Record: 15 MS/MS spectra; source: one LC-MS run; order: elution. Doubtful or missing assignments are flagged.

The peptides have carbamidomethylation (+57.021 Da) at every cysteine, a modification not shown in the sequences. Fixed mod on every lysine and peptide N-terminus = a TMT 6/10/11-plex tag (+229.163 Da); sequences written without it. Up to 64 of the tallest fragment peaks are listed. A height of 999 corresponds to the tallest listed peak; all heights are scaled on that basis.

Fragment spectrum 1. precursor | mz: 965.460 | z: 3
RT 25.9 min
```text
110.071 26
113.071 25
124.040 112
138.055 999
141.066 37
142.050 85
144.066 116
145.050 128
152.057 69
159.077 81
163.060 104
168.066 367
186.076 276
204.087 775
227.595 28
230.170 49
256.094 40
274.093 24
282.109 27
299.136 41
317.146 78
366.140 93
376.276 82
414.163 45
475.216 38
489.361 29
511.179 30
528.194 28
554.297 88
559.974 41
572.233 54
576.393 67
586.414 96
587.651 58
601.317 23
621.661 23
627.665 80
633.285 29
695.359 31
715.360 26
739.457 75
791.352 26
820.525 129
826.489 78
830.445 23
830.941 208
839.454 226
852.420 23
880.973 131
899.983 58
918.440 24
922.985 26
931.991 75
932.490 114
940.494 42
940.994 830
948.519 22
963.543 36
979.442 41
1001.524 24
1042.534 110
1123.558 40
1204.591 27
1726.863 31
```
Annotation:
138.06 → oxonium HexNAc fragment
940.99 → Y1^2
204.09 → oxonium HexNAc
168.07 → oxonium HexNAc-2H2O
186.08 → oxonium HexNAc-H2O
839.45 → Y0^2
144.07 → oxonium HexNAc fragment
1042.53 → Y2^2
366.14 → oxonium HexHexNAc
376.28 → y1
627.67 → Y1^3
826.49 → y5
739.46 → y4
576.39 → y3
230.17 → intact tag
559.97 → Y0^3
1123.56 → Y3^2
963.54 → y6
695.36 → Y2^3
489.36 → y2
528.19 → oxonium Hex2HexNAc
1204.59 → Y4^2
110.07 → imm(H)
715.36 → b4
601.32 → b3
852.42 → b5
Top hit: ENQNHSYSLK plus an N-glycan near 1216 Da; its composition is open
Confidence in the match: very likely, 90%
Other possibilities: none found

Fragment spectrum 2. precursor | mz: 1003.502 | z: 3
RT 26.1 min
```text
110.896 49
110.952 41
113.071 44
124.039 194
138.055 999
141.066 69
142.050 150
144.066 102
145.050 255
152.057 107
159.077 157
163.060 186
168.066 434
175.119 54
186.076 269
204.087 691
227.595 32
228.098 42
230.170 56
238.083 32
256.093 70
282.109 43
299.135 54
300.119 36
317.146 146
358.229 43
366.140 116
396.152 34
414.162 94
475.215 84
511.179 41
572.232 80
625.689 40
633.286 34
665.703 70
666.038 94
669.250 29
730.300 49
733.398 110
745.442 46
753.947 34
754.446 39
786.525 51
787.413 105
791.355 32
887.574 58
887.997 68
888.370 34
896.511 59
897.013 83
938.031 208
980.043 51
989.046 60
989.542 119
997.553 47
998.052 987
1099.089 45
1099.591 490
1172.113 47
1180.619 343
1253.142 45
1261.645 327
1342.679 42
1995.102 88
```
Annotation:
138.06 → oxonium HexNAc fragment
998.05 → Y1^2
204.09 → oxonium HexNAc
1099.59 → Y2^2
168.07 → oxonium HexNAc-2H2O
1180.62 → Y3^2
1261.65 → Y4^2
186.08 → oxonium HexNAc-H2O
366.14 → oxonium HexHexNAc
733.40 → Y2^3
787.41 → Y3^3
144.07 → oxonium HexNAc fragment
666.04 → Y1^3 M+1
1995.10 → Y1
897.01 → Y0^2 M+1
665.70 → Y1^3
896.51 → Y0^2
887.57 → b4
230.17 → intact tag
175.12 → y1
786.53 → b3
358.23 → b1
1342.68 → Y5^2
Top hit: QAKTPMTNSSIR with an N-glycan of about 1216 Da, composition not settled
Confidence in the match: very likely, 90%
Other possibilities: none found

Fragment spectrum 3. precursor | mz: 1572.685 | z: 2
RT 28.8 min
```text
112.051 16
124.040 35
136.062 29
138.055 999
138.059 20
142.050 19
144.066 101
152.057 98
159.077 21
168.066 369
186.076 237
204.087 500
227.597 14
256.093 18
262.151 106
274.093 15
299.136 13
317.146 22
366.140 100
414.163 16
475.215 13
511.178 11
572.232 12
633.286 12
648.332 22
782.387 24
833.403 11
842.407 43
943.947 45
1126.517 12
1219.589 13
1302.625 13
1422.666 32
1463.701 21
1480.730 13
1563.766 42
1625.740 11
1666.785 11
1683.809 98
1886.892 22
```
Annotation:
138.06 → oxonium HexNAc fragment
204.09 → oxonium HexNAc
168.07 → oxonium HexNAc-2H2O
186.08 → oxonium HexNAc-H2O
262.15 → y2
144.07 → oxonium HexNAc fragment
366.14 → oxonium HexHexNAc
1683.81 → Y1
943.95 → Y2^2
842.41 → Y1^2
648.33 → y6
1886.89 → Y2
159.08 → SA internal
1219.59 → b9
1480.73 → Y0
833.40 → b5
Top hit: SCINESAIDSR, glycosylated (about 1664 Da of glycan, composition uncertain)
Confidence in the match: very likely, 90%
Other possibilities: none found

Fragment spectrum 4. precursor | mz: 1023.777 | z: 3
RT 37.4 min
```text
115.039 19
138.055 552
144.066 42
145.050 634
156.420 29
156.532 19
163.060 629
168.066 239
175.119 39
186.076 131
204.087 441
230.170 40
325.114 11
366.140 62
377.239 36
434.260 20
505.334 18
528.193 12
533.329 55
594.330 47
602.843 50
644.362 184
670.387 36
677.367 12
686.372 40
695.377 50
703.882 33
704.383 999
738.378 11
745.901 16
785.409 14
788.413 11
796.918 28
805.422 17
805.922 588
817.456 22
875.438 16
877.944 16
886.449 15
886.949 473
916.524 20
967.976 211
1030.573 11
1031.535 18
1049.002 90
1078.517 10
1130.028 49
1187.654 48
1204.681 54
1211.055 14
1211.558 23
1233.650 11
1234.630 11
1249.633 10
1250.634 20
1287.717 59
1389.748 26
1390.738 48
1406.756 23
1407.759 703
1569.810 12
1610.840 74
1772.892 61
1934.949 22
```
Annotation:
704.38 → Y1^2
1407.76 → Y1
805.92 → Y2^2
138.06 → oxonium HexNAc fragment
886.95 → Y3^2
204.09 → oxonium HexNAc
168.07 → oxonium HexNAc-2H2O
967.98 → Y4^2
186.08 → oxonium HexNAc-H2O
1049.00 → Y5^2
1610.84 → Y2
366.14 → oxonium HexHexNAc
1772.89 → Y3
533.33 → b3
1204.68 → Y0
602.84 → Y0^2
144.07 → oxonium HexNAc fragment
230.17 → intact tag
175.12 → y1
377.24 → b1
670.39 → b4
1934.95 → Y4
817.46 → b5
434.26 → b2
916.52 → b6
505.33 → a3
528.19 → oxonium Hex2HexNAc
1030.57 → b7
Top hit: FGVHFVN[Glycan:HexNAc2Hex9]R
Confidence in the match: very likely, 90%
Other possibilities: none found

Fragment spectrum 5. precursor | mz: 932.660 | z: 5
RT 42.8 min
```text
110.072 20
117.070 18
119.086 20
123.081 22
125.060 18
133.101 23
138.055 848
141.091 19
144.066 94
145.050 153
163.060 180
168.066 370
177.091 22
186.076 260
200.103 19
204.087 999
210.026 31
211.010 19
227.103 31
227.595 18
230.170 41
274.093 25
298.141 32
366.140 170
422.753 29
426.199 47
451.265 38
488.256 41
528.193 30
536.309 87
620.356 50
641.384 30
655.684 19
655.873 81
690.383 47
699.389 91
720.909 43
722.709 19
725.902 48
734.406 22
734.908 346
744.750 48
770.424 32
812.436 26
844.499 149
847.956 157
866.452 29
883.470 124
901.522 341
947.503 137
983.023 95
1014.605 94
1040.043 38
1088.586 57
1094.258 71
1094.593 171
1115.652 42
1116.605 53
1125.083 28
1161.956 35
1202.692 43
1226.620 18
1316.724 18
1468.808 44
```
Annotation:
204.09 → oxonium HexNAc
138.06 → oxonium HexNAc fragment
168.07 → oxonium HexNAc-2H2O
734.91 → b10^2
901.52 → y6
186.08 → oxonium HexNAc-H2O
1094.59 → Y0^3 M+1
366.14 → oxonium HexHexNAc
847.96 → b12^2
844.50 → y5
947.50 → b14^2
883.47 → b13^2
983.02 → b15^2
144.07 → oxonium HexNAc fragment
1014.61 → y7
699.39 → b9^2
536.31 → b5^2
655.87 → b8^2
1094.26 → Y0^3
620.36 → b7^2
725.90 → b10-H2O^2
426.20 → PEAQ internal
690.38 → b9-H2O^2
1468.81 → b10
1202.69 → y9
1115.65 → y8
488.26 → b2
230.17 → intact tag
1040.04 → b16^2
451.27 → y6^2
1161.96 → Y1^3
298.14 → EPA internal
227.10 → EP internal
528.19 → oxonium Hex2HexNAc
641.38 → GPKE internal
422.75 → y5^2
1125.08 → b18-H2O^2
200.10 → AQ internal
1316.72 → y10
Top hit: EEPKEPAASAPEAQANSTLGPKEEL plus an N-glycan near 1379 Da; its composition is open
Confidence in the match: very likely, 90%
Other possibilities: none found

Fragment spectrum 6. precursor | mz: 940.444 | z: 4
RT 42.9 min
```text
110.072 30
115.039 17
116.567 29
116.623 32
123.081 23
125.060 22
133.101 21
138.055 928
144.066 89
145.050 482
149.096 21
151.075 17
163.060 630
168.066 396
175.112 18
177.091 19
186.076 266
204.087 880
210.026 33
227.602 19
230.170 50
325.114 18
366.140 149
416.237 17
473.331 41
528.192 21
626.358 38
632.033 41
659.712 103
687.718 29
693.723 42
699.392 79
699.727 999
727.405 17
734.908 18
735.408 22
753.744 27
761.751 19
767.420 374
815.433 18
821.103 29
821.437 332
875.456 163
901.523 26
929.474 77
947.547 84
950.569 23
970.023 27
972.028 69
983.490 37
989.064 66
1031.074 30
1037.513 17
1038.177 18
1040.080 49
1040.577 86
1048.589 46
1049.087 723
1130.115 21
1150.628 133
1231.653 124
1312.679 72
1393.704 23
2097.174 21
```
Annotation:
699.73 → Y1^3
138.06 → oxonium HexNAc fragment
204.09 → oxonium HexNAc
1049.09 → Y1^2
168.07 → oxonium HexNAc-2H2O
767.42 → Y2^3
821.44 → Y3^3
186.08 → oxonium HexNAc-H2O
875.46 → Y4^3
366.14 → oxonium HexHexNAc
1150.63 → Y2^2
1231.65 → Y3^2
144.07 → oxonium HexNAc fragment
947.55 → Y0^2
929.47 → Y5^3
1312.68 → Y4^2
230.17 → intact tag
473.33 → y2
632.03 → Y0^3
626.36 → y9^2
1393.70 → Y5^2
950.57 → y6
2097.17 → Y1
528.19 → oxonium Hex2HexNAc
416.24 → b2
Top hit: GELNSTLFSSRPK, glycosylated (about 1865 Da of glycan, composition uncertain)
Confidence in the match: very likely, 90%
Other possibilities: none found

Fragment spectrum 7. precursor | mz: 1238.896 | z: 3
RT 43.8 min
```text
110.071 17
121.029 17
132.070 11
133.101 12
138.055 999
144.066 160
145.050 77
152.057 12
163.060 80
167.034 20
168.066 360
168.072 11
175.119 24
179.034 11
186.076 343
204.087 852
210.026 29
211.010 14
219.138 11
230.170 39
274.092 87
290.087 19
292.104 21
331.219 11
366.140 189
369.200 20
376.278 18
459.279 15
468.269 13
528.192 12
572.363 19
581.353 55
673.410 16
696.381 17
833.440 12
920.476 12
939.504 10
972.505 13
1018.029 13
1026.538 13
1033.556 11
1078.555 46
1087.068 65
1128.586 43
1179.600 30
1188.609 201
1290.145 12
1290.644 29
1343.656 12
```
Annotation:
138.06 → oxonium HexNAc fragment
204.09 → oxonium HexNAc
168.07 → oxonium HexNAc-2H2O
186.08 → oxonium HexNAc-H2O
1188.61 → Y1^2
366.14 → oxonium HexHexNAc
144.07 → oxonium HexNAc fragment
1087.07 → Y0^2
581.35 → y5
230.17 → intact tag
1290.64 → Y2^2 M+1
175.12 → y1
369.20 → y3
572.36 → b3
696.38 → y6
110.07 → imm(H)
673.41 → b4
459.28 → b2
1026.54 → y10
468.27 → y4
833.44 → b5
528.19 → oxonium Hex2HexNAc
1290.15 → Y2^2
920.48 → b6
1033.56 → b7
331.22 → b1
939.50 → y9
Top hit: TQLTCSLNSSGVDIVGHR, glycosylated (about 1541 Da of glycan, composition uncertain), taking the precursor as the M+1 isotope peak
Confidence in the match: very likely, 90%
Other possibilities: none found

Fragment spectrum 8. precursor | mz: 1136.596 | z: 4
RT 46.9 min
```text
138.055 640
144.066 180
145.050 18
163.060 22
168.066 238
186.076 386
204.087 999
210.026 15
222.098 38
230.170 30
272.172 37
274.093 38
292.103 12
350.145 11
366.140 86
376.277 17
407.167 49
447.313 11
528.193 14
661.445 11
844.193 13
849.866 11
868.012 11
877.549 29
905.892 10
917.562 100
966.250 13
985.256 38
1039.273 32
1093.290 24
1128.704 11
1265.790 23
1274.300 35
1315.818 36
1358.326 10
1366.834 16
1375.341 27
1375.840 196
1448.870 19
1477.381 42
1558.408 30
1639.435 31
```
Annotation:
204.09 → oxonium HexNAc
138.06 → oxonium HexNAc fragment
186.08 → oxonium HexNAc-H2O
168.07 → oxonium HexNAc-2H2O
1375.84 → Y1^2
144.07 → oxonium HexNAc fragment
917.56 → Y1^3
366.14 → oxonium HexHexNAc
1477.38 → Y2^2
274.09 → oxonium NeuAc-H2O
985.26 → Y2^3
1315.82 → y8-NH3
1274.30 → Y0^2
1039.27 → Y3^3
1639.44 → Y4^2
1558.41 → Y3^2
230.17 → intact tag
1093.29 → Y4^3
376.28 → y1
528.19 → oxonium Hex2HexNAc
292.10 → oxonium NeuAc
661.45 → y4
1128.70 → b6
447.31 → y2
849.87 → Y0^3
Top hit: KELGLESSKNLTLAK plus an N-glycan near 1996 Da; its composition is open
Confidence in the match: very likely, 90%
Other possibilities: none found

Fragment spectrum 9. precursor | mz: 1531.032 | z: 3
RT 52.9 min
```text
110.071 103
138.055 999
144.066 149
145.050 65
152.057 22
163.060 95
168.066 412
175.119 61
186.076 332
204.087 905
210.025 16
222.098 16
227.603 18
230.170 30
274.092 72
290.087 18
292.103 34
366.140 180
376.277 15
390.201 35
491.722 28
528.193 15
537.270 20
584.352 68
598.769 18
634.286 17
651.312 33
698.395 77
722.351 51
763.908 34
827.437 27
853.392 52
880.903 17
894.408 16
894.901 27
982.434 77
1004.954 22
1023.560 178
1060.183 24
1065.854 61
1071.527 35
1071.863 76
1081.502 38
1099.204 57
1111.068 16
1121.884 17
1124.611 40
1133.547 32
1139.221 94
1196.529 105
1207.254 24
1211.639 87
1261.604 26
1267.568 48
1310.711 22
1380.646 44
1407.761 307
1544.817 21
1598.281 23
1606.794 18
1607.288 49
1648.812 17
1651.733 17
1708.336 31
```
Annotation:
138.06 → oxonium HexNAc fragment
204.09 → oxonium HexNAc
168.07 → oxonium HexNAc-2H2O
186.08 → oxonium HexNAc-H2O
1407.76 → y13
366.14 → oxonium HexHexNAc
1023.56 → y9
144.07 → oxonium HexNAc fragment
1196.53 → b8
110.07 → imm(H)
1139.22 → Y1^3
1211.64 → y11
698.40 → y6
982.43 → b6
1071.86 → Y0^3 M+1
584.35 → y5
175.12 → y1
853.39 → b5
722.35 → b4
1607.29 → Y0^2 M+1
1267.57 → b9
1380.65 → b10
1124.61 → y10
1081.50 → b7
390.20 → b1
1071.53 → Y0^3
763.91 → y14-H2O^2
651.31 → b3
1708.34 → Y1^2
230.17 → intact tag
827.44 → y7
894.90 → b14-NH3^2
1310.71 → y12
1544.82 → y14
537.27 → b2
1606.79 → Y0^2
634.29 → b3-NH3
1651.73 → b13-NH3
894.41 → b14-H2O^2
528.19 → oxonium Hex2HexNAc
Top hit: CFNAMEVDALNSSHPVSTPVENPAQIR plus an N-glycan near 1379 Da; its composition is open
Confidence in the match: very likely, 90%
Other possibilities: none found

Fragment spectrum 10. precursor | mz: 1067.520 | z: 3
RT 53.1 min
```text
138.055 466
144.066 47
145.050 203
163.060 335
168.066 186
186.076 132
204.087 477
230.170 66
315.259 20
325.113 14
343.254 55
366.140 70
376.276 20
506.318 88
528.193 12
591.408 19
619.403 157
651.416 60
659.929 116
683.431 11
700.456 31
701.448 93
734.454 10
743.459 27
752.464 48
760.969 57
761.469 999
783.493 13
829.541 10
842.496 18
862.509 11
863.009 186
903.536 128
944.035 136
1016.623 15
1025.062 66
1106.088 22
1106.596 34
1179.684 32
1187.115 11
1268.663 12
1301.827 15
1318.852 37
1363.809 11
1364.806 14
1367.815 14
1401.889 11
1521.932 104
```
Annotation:
761.47 → Y1^2
204.09 → oxonium HexNAc
138.06 → oxonium HexNAc fragment
168.07 → oxonium HexNAc-2H2O
863.01 → Y2^2
619.40 → b3
944.04 → Y3^2
186.08 → oxonium HexNAc-H2O
659.93 → Y0^2
1521.93 → Y1
506.32 → b2
366.14 → oxonium HexHexNAc
1025.06 → Y4^2
230.17 → intact tag
343.25 → b1
144.07 → oxonium HexNAc fragment
1318.85 → Y0
1106.60 → Y5^2 M+1
700.46 → y4
1106.09 → Y5^2
315.26 → a1
376.28 → y1
591.41 → a3
528.19 → oxonium Hex2HexNAc
683.43 → y4-NH3
829.54 → b5
Top hit: IYIPLNK carrying about 1882 Da of N-glycan of unsettled composition
Confidence in the match: very likely, 90%
Other possibilities: none found

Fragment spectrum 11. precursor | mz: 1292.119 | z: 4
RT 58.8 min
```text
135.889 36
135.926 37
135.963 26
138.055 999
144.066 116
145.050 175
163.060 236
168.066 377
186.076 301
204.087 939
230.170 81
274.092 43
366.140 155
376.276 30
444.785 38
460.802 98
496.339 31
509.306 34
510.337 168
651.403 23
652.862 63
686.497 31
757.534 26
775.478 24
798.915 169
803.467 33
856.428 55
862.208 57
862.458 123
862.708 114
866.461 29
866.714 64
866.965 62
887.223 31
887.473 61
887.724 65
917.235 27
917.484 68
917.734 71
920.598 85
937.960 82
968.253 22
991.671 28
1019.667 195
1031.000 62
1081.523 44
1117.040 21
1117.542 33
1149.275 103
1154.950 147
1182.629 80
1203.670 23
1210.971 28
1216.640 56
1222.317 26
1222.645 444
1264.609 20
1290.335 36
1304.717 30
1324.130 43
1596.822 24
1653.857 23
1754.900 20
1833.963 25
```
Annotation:
138.06 → oxonium HexNAc fragment
204.09 → oxonium HexNAc
1222.65 → Y1^3
168.07 → oxonium HexNAc-2H2O
186.08 → oxonium HexNAc-H2O
1019.67 → b5
798.92 → y11^2
510.34 → b5^2
366.14 → oxonium HexHexNAc
1154.95 → Y0^3
144.07 → oxonium HexNAc fragment
460.80 → b4^2
920.60 → b4
937.96 → y13^2
230.17 → intact tag
917.73 → Y1^4 M+2
917.48 → Y1^4 M+1
866.71 → Y0^4 M+1
652.86 → y9^2
1031.00 → y14^2
866.97 → Y0^4 M+2
856.43 → y12^2
1081.52 → y15^2
444.79 → y5^2
1290.34 → Y2^3
509.31 → y6^2
1117.54 → y16^2 M+1
686.50 → b2
376.28 → y1
1304.72 → y9
866.46 → Y0^4
991.67 → a5
917.24 → Y1^4
757.53 → b3
1596.82 → y11
775.48 → y4
651.40 → b8^2
1203.67 → y8
1117.04 → y16^2
Top hit: VKAYVPNATWYDYETGEELGWRK with an N-glycan of about 1703 Da, composition not settled
Confidence in the match: very likely, 90%
Other possibilities: none found

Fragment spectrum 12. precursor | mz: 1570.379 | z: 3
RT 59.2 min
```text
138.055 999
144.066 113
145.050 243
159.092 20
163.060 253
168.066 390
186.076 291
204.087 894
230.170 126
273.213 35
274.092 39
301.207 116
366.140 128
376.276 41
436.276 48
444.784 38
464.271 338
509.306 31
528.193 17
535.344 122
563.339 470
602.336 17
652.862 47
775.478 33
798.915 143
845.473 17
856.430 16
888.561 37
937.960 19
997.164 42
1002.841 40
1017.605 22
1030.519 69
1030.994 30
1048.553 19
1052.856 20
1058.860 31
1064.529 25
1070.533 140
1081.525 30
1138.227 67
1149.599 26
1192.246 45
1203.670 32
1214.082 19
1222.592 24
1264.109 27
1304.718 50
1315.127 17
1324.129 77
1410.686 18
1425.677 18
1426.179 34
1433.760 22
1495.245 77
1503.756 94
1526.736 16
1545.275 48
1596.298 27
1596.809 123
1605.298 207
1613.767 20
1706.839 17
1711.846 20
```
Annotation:
138.06 → oxonium HexNAc fragment
204.09 → oxonium HexNAc
563.34 → b3
168.07 → oxonium HexNAc-2H2O
464.27 → b2
186.08 → oxonium HexNAc-H2O
1605.30 → Y1^2
798.92 → y11^2
1070.53 → Y1^3
366.14 → oxonium HexHexNAc
230.17 → intact tag
1596.81 → y11
535.34 → a3
301.21 → b1
144.07 → oxonium HexNAc fragment
1503.76 → Y0^2
1138.23 → Y2^3
1304.72 → y9
436.28 → a2
652.86 → y9^2
1192.25 → Y3^3
376.28 → y1
1002.84 → Y0^3
444.78 → y5^2
888.56 → y5
273.21 → a1
775.48 → y4
1203.67 → y8
509.31 → y6^2
1081.53 → y15^2
1030.99 → y14^2
1222.59 → y18^2
1017.61 → y6
1433.76 → y10
1711.85 → y12
159.09 → imm(W)
937.96 → y13^2
1214.08 → y18-NH3^2
1410.69 → b10
845.47 → b6
602.34 → y8^2
528.19 → oxonium Hex2HexNAc
1706.84 → Y2^2
856.43 → y12^2
Top hit: AYVPNATWYDYETGEELGWRK carrying about 1703 Da of N-glycan of unsettled composition
Confidence in the match: very likely, 90%
Other possibilities: none found

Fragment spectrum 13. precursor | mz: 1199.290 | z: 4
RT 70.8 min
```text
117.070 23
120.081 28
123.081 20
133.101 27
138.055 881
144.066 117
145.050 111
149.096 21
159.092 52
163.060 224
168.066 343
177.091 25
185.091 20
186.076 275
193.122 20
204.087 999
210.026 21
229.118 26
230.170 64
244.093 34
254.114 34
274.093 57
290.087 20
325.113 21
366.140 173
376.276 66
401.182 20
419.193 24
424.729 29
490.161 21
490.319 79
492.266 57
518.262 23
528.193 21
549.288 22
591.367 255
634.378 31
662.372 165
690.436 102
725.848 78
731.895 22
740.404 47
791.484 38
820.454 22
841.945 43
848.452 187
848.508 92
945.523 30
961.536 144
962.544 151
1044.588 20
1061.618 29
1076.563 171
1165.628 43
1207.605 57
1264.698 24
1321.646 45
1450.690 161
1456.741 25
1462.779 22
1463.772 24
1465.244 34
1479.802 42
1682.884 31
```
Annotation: nothing assigned
Top hit: no peptide assigned

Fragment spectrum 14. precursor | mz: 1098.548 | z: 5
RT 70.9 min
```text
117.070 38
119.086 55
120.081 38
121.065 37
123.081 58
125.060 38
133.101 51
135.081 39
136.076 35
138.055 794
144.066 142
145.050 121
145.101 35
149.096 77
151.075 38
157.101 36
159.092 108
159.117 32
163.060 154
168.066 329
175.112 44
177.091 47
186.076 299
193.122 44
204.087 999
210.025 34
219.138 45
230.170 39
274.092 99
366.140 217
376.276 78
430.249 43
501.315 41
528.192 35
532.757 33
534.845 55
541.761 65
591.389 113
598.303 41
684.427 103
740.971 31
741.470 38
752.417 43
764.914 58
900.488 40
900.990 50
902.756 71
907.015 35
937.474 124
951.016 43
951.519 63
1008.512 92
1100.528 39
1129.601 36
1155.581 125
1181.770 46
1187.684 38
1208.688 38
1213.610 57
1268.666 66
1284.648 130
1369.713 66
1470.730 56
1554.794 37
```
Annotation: nothing assigned
Top hit: no peptide assigned

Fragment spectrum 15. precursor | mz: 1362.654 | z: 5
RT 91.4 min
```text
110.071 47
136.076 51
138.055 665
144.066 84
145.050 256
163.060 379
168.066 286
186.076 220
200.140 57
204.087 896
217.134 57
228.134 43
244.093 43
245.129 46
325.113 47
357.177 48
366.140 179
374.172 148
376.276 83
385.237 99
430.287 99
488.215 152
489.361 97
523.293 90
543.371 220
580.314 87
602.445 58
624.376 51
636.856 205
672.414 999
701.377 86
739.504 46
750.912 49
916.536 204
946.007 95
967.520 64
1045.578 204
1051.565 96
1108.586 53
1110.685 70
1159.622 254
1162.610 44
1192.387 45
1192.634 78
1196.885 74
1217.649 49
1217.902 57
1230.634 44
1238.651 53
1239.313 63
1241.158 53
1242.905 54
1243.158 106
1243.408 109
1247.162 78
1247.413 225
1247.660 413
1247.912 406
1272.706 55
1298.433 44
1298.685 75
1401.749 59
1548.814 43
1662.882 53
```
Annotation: nothing assigned
Top hit: no peptide assigned

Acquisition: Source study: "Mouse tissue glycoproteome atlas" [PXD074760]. Organism: Mus musculus. This study builds a tissue-resolved N-glycoproteome and proteome atlas of adult male and female C57BL/6N mice across 19 tissues to find sex-linked glycosylation differences. For each tissue, digests from five male and five female mice plus a pooled reference were TMT11plex-labelled, then analysed as HILIC-enriched glycopeptide and unenriched peptide fractions. Digested with trypsin. For these measurements the instrument was Orbitrap Exploris 240 and fragmentation was done by HCD.